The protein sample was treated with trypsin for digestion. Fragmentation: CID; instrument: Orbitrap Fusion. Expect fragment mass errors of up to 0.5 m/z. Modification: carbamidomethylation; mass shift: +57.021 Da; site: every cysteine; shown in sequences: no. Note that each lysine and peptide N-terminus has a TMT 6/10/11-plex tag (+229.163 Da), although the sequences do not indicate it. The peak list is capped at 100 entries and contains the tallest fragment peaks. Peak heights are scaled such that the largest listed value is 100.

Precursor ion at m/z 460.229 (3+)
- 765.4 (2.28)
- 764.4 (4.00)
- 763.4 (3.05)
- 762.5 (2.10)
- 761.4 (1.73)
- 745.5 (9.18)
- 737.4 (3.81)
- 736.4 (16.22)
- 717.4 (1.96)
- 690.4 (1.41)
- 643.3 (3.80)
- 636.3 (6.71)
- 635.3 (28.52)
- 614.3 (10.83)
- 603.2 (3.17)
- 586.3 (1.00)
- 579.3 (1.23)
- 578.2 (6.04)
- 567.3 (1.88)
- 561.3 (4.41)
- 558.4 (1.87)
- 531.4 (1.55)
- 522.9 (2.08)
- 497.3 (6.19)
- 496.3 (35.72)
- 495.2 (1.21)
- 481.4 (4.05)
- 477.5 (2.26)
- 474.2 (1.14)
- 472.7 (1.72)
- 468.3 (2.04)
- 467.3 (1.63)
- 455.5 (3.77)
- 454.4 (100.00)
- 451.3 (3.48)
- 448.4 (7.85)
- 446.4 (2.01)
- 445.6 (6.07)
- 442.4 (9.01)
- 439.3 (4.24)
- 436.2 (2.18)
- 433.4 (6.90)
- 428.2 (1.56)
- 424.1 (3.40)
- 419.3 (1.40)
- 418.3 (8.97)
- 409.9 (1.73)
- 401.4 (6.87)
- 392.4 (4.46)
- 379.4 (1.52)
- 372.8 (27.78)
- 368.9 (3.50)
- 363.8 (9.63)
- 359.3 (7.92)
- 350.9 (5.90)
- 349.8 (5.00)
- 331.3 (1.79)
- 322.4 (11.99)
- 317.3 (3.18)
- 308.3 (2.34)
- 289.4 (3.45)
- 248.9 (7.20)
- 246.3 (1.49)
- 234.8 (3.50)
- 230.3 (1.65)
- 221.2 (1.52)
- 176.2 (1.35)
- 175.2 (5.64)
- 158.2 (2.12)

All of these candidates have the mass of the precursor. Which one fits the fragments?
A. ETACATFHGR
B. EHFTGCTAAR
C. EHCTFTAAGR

Option B, EHFTGCTAAR. A count of matched b and y ions gives 6 for A, 21 for B and 7 for C.

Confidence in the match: 99%
Fragment ions: y1 175.2, y3 317.3, y4 418.3, y5 578.2, y6 635.3, y7 736.4, y7²⁺ 368.9, y8²⁺ 442.4, b1 359.3, b2 496.3, b3 643.3, b3²⁺ 322.4, b4²⁺ 372.8, b6²⁺ 481.4, y1-NH3 158.2, b4-H2O²⁺ 363.8, a2 468.3, precursor-H2O³⁺ 454.4, y4 13C 419.3, b2 13C 497.3, y5 13C 579.3, y6 13C 636.3, y7 13C 737.4